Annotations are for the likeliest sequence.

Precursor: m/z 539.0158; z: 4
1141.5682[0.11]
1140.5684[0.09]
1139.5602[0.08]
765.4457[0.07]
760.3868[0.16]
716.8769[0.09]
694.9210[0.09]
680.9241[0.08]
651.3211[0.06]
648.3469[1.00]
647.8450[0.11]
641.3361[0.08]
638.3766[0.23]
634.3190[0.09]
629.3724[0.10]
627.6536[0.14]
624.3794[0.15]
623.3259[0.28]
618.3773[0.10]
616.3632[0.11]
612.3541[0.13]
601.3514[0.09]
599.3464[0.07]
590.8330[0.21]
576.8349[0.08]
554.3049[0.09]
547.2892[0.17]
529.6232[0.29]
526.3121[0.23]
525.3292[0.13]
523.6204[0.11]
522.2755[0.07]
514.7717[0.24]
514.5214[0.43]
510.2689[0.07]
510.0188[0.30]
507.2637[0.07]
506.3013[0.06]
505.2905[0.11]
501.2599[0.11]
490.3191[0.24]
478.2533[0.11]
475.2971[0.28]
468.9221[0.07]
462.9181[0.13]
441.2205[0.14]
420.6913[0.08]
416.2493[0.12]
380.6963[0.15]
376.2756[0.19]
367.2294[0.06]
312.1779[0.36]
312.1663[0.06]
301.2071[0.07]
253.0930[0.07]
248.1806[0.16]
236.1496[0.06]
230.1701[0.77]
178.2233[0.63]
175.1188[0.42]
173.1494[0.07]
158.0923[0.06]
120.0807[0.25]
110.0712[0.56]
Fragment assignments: 175.1188 -> y1 | 312.1779 -> y2 | 441.2205 -> y3 | 554.3049 -> y4 | 416.2493 -> b1 | 547.2892 -> b2 | 526.3121 -> b4^2 | 590.8330 -> b5^2 | 648.3469 -> b6^2 | 716.8769 -> b7^2 | 478.2533 -> b7^3 | 158.0923 -> y1-NH3 | 623.3259 -> y5-H3PO4 | 312.1663 -> y5-H3PO4^2 | 760.3868 -> y6-H3PO4 | 380.6963 -> y6-H3PO4^2 | 514.5214 -> precursor-H3PO4^4 | 253.0930 -> DH internal | 110.0712 -> immonium H | 120.0807 -> immonium F | 230.1701 -> cleaved tag | 514.7717 -> precursor-H3PO4^4 M+1
Proposed peptides:
* [+229.1629]-WMFK[+229.1629]EDHS[+79.9663]LEHR | confident, 99%
Modified residues: a TMT 6/10/11-plex tag on the N-terminus, a TMT 6/10/11-plex tag on K4 and phosphorylation on S8
Theoretical neutral mass: 2152.0331 Da
Matched intensity: 52%
Backbone bonds with an ion: 10 of 11
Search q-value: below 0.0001
Observed mass: 2152.034 Da
Order not shown by the fragments: F3-K4

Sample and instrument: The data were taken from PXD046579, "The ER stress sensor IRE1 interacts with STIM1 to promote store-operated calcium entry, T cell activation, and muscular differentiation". The sample comes from Mus musculus. The sample: strain: mouse embryonic fibroblasts; material: cells; medium: 25 mM glucose medium; extract: Fe-NTA phosphopeptide enrichment; mixed genotypes: IRE1 knockout and IRE1 knockout with IRE1-HA re-expression. Protein cleavage by trypsin. Setup: Orbitrap Fusion Lumos, HCD.